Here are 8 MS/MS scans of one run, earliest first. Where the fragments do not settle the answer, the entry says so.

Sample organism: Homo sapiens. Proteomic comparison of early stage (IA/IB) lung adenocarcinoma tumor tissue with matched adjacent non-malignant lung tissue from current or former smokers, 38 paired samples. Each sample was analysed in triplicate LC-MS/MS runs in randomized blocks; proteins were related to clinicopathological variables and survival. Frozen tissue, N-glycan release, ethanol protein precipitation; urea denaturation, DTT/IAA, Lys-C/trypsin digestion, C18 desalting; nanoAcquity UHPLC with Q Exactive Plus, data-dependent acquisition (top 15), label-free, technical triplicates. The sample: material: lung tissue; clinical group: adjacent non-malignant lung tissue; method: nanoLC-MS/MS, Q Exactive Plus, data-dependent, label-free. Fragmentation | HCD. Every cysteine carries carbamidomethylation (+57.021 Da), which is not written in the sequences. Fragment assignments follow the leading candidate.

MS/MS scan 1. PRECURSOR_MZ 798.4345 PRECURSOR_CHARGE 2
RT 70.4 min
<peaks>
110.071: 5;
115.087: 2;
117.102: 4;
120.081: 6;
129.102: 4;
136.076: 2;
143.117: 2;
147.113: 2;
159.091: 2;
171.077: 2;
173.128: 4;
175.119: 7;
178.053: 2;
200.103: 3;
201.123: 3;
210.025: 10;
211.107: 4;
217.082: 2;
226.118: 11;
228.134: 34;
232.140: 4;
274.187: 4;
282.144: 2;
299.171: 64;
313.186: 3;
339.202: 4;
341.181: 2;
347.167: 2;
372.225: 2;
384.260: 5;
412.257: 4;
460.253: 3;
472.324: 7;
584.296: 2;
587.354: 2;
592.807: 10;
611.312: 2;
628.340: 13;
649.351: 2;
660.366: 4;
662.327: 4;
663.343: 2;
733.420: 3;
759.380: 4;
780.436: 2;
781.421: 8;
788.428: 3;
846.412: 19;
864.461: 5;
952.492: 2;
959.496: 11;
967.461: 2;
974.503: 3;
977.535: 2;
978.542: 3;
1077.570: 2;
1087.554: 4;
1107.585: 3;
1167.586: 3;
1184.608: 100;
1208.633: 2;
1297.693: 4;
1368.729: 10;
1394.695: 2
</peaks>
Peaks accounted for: 175.119 -> y1+; 274.187 -> y2+; 628.340 -> y5+; 759.380 -> y6+; 846.412 -> y7+; 959.496 -> y8+; 1087.554 -> y9+; 1184.608 -> y10+; 592.807 -> y10++; 1297.693 -> y11+; 649.351 -> y11++; 1368.729 -> y12+; 228.134 -> b2+; 299.171 -> b3+; 412.257 -> b4+; 611.312 -> y5-NH3+; 1167.586 -> y10-NH3+; 584.296 -> y10-NH3++; 211.107 -> b2-NH3+; 282.144 -> b3-NH3+; 733.420 -> b7-NH3+; 384.260 -> a4+; 173.128 -> int IS-CO; 200.103 -> int QA; 201.123 -> int IS; 226.118 -> int PQ; 313.186 -> int QAL; 339.202 -> int LPQ
Possible sequences:
1) VQALPQISMPQEVR: near certain

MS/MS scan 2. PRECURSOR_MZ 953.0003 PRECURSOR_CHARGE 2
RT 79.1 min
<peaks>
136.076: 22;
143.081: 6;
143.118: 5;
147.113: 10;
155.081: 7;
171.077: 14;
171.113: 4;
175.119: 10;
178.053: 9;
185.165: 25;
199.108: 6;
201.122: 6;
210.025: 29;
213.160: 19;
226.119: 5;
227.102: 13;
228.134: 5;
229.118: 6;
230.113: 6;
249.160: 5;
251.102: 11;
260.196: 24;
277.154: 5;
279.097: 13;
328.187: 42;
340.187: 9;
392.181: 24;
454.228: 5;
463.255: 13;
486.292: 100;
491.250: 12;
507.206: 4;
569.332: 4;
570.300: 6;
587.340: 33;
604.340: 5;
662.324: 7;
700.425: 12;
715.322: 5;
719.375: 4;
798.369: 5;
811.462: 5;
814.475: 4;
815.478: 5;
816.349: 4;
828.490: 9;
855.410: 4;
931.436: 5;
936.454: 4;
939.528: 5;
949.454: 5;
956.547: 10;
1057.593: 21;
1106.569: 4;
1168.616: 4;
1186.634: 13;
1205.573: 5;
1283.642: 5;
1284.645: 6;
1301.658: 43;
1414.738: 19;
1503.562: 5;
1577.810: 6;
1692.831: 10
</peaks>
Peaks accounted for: 147.113 -> y1+; 260.196 -> y2+; 486.292 -> y4+; 587.340 -> y5+; 700.425 -> y6+; 828.490 -> y7+; 956.547 -> y8+; 1057.593 -> y9+; 1186.634 -> y10+; 1301.658 -> y11+; 1414.738 -> y12+; 1577.810 -> y13+; 1692.831 -> y14+; 213.160 -> b2+; 328.187 -> b3+; 491.250 -> b4+; 604.340 -> b5+; 949.454 -> b8+; 1205.573 -> b10+; 569.332 -> y5-H2O+; 811.462 -> y7-NH3+; 1168.616 -> y10-H2O+; 1283.642 -> y11-H2O+; 1284.645 -> y11-NH3+; 931.436 -> b8-H2O+; 185.165 -> a2+; 463.255 -> a4+; 171.113 -> int TP-CO; 199.108 -> int TP; 201.122 -> int LD-CO; 227.102 -> int PE; 229.118 -> int LD; 230.113 -> int TQ; 249.160 -> int YL-CO; 251.102 -> int DY-CO; 277.154 -> int YL; 279.097 -> int DY; 340.187 -> int PEI; 392.181 -> int LDY; 507.206 -> int DYLN(deam); 136.076 -> imm(Y)
Possible sequences:
1) VLDYLN(deam)ETQQLTPEIK: near certain

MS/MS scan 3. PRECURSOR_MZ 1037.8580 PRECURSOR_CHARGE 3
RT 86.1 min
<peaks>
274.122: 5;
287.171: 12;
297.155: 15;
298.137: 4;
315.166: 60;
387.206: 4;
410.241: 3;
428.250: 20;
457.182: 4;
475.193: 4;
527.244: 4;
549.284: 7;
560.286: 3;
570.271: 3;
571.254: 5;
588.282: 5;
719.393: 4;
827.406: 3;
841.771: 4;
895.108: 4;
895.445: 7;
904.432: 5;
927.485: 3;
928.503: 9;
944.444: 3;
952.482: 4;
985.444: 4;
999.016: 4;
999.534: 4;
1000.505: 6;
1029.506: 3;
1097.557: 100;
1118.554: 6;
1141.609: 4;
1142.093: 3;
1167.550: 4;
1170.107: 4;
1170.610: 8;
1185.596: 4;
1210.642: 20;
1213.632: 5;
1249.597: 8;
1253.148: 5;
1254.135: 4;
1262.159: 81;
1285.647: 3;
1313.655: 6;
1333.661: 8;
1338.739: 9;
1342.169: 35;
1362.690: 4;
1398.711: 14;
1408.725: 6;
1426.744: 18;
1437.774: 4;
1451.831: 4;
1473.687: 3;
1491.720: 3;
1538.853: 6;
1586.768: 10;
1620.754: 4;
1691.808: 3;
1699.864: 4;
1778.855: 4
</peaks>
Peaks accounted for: 1000.505 -> y9+; 1097.557 -> y10+; 549.284 -> y10++; 1210.642 -> y11+; 1338.739 -> y12+; 1451.831 -> y13+; 1538.853 -> y14+; 1141.609 -> y21++; 1170.107 -> y22++; 1213.632 -> y23++; 1262.159 -> y24++; 1342.169 -> y25++; 1398.711 -> y26++; 315.166 -> b3+; 428.250 -> b4+; 588.282 -> b5+; 1253.148 -> y24-H2O++; 1333.661 -> y25-NH3++; 297.155 -> b3-H2O+; 298.137 -> b3-NH3+; 410.241 -> b4-H2O+; 570.271 -> b5-H2O+; 571.254 -> b5-NH3+; 287.171 -> a3+; 560.286 -> a5+; 274.122 -> int LC; 387.206 -> int LLC; 527.244 -> int PSGGEV; 1170.610 -> y22++ isotope
Possible sequences:
1) NSLLCPSGGEVSEELSLKLPPNVVEESAR isolated at M+1: very likely

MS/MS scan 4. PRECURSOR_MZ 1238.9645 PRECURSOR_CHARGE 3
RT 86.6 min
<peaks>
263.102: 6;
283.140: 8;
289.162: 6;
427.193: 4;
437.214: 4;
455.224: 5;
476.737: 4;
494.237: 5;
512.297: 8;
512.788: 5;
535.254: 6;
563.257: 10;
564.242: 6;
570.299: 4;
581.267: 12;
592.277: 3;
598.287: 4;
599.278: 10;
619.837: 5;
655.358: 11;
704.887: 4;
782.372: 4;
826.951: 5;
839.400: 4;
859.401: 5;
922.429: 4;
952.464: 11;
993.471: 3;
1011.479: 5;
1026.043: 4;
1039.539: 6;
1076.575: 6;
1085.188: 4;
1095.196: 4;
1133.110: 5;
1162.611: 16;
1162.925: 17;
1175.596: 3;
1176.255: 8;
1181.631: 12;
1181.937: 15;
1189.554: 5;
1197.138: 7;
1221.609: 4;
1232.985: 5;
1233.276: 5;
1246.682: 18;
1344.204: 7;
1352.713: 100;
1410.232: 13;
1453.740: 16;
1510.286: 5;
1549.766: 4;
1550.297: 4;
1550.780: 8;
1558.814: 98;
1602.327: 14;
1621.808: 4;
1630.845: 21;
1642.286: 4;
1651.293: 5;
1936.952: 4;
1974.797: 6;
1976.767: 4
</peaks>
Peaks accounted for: 512.297 -> y9++; 619.837 -> y11++; 655.358 -> y12++; 704.887 -> y13++; 826.951 -> y15++; 1026.043 -> y19++; 1076.575 -> y20++; 1133.110 -> y21++; 1197.138 -> y22++; 1246.682 -> y23++; 1352.713 -> y25++; 1410.232 -> y26++; 1453.740 -> y27++; 1510.286 -> y28++; 1558.814 -> y29++; 1602.327 -> y30++; 1630.845 -> y31++; 455.224 -> b5+; 599.278 -> b7+; 1011.479 -> b11+; 1344.204 -> y25-NH3++; 1550.297 -> y29-NH3++; 1621.808 -> y31-H2O++; 437.214 -> b5-H2O+; 494.237 -> b6-H2O+; 581.267 -> b7-H2O+; 993.471 -> b11-H2O+; 1232.985 -> precursor-H2O+++; 1233.276 -> precursor-NH3+++; 283.140 -> int GPQ
Possible sequences:
1) TAGPQGSPLSDPDVQITGNNIMLVASQPALQGPERR: very likely

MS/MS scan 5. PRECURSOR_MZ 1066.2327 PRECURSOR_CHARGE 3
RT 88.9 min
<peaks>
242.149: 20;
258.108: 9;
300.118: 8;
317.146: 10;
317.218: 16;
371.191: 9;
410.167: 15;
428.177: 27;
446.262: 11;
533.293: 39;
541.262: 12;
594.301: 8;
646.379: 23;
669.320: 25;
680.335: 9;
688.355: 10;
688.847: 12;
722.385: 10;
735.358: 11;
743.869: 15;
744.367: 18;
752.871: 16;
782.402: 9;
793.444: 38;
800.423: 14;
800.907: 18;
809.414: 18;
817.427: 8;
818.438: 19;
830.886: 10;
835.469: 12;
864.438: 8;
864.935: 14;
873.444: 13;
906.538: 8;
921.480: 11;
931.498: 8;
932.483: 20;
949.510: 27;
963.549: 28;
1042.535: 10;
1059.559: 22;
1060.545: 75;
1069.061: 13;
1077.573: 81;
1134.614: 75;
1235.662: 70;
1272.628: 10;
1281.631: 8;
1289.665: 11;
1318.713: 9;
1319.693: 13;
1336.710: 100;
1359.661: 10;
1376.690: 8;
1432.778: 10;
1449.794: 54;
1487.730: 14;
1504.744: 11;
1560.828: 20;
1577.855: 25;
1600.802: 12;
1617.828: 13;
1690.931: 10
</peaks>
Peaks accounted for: 317.218 -> y3+; 446.262 -> y4+; 533.293 -> y5+; 646.379 -> y6+; 793.444 -> y7+; 906.538 -> y8+; 963.549 -> y9+; 1134.614 -> y11+; 1235.662 -> y12+; 1336.710 -> y13+; 1449.794 -> y14+; 1577.855 -> y15+; 1690.931 -> y16+; 1059.559 -> y20++; 1060.545 -> b19++; 1319.693 -> y13-NH3+; 1432.778 -> y14-NH3+; 1560.828 -> y15-NH3+; 242.149 -> int QL; 300.118 -> int PDS; 428.177 -> int QPDS; 541.262 -> int PDSQL; 669.320 -> int PDSQLQ
Possible sequences:
1) (pyro)-QELLRTLNQPDSQLQLTTGNGLFLSEGLK: near certain

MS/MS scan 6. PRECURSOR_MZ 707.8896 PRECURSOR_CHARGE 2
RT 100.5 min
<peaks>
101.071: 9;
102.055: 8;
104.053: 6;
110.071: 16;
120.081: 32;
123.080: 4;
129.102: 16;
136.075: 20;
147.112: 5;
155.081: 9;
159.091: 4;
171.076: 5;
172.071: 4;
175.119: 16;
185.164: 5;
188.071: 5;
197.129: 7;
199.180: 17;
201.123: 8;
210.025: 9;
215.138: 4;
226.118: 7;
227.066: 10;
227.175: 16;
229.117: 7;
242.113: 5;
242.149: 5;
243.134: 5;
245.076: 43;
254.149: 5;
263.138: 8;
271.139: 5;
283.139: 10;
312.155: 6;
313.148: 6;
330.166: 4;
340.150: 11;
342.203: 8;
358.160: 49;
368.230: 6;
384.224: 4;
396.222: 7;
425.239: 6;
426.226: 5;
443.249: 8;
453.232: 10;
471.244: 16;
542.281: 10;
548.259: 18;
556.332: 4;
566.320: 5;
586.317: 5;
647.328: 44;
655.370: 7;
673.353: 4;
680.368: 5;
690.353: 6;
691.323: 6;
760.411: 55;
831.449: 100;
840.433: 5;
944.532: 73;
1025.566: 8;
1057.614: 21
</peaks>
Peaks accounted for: 175.119 -> y1+; 548.259 -> y4+; 647.328 -> y5+; 760.411 -> y6+; 831.449 -> y7+; 944.532 -> y8+; 1057.614 -> y9+; 245.076 -> b2+; 358.160 -> b3+; 471.244 -> b4+; 655.370 -> b6+; 227.066 -> b2-H2O+; 340.150 -> b3-H2O+; 453.232 -> b4-H2O+; 566.320 -> b5-H2O+; 102.055 -> a1+; 330.166 -> a3+; 443.249 -> a4+; 199.180 -> int LL-CO; 201.123 -> int DL-CO; 227.175 -> int LL; 229.117 -> int DL; 342.203 -> int DLL
Possible sequences:
1) EDLLLAIVNCVR: near certain

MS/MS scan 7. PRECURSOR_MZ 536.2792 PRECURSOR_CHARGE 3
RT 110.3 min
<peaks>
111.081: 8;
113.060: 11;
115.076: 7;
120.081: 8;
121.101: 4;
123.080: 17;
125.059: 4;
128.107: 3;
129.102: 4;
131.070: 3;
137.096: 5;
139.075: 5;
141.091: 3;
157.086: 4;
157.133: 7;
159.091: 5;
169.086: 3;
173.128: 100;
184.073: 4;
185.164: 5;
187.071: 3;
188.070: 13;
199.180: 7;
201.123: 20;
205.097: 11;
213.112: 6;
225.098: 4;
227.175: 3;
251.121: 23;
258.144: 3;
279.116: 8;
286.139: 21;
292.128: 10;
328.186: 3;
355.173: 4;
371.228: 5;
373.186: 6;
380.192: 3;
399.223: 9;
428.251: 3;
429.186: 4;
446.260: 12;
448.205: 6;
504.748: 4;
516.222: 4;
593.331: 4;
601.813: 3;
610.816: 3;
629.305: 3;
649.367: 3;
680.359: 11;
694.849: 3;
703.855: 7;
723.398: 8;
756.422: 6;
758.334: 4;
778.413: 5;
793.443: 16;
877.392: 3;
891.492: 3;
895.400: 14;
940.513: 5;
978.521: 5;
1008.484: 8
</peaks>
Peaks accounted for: 205.097 -> y1+; 292.128 -> y2+; 429.186 -> y3+; 516.222 -> y4+; 629.305 -> y5+; 758.334 -> y6+; 895.400 -> y7+; 448.205 -> y7++; 1008.484 -> y8+; 504.748 -> y8++; 610.816 -> y10++; 703.855 -> y12++; 201.123 -> b2+; 978.521 -> b9+; 877.392 -> y7-H2O+; 601.813 -> y10-H2O++; 694.849 -> y12-H2O++; 173.128 -> a2+; 187.071 -> int AD; 199.180 -> int II-CO; 225.098 -> int SH; 227.175 -> int II; 286.139 -> int ADV; 328.186 -> int DVI; 380.192 -> int IHE; 399.223 -> int LADV; 159.091 -> imm(W)
Possible sequences:
1) SLADVIIHEISHSW: near certain

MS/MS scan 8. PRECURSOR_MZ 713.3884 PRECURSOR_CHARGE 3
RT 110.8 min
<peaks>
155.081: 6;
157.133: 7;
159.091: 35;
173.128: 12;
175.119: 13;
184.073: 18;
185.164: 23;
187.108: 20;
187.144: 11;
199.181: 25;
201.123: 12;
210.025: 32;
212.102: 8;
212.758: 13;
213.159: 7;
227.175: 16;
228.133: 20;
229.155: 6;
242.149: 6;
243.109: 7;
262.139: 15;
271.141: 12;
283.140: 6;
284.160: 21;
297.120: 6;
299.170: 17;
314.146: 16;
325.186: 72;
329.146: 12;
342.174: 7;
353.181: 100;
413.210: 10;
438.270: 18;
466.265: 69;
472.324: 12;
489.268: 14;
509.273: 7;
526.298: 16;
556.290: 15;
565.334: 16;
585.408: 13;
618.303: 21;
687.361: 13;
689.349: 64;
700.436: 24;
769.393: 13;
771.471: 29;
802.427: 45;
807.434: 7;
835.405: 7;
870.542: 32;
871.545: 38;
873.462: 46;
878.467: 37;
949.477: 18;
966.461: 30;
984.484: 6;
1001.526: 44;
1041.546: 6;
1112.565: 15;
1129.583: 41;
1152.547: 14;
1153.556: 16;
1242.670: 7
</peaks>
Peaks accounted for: 262.139 -> y2+; 489.268 -> y4+; 618.303 -> y5+; 689.349 -> y6+; 802.427 -> y7+; 873.462 -> y8+; 1001.526 -> y9+; 1129.583 -> y10+; 1242.670 -> y11+; 984.484 -> y9-NH3+; 1112.565 -> y10-NH3+; 556.290 -> y10-H2O++; 769.393 -> y14-H2O++; 353.181 -> b4-H2O+; 466.265 -> b5-H2O+; 565.334 -> b6-H2O+; 807.434 -> b8-H2O+; 878.467 -> b9-H2O+; 185.164 -> int LV-CO; 199.181 -> int LL-CO; 213.159 -> int LV; 227.175 -> int LL; 228.133 -> int VQ; 242.149 -> int IQ; 243.109 -> int QN; 299.170 -> int NAI; 314.146 -> int QNA; 329.146 -> int AEQ; 342.174 -> int VQN; 413.210 -> int VQNA
Possible sequences:
1) Q(deam)AGLLVQNAIQQAIAEQVDK: likely
2) QAGLLVQN(deam)AIQQAIAEQVDK: long shot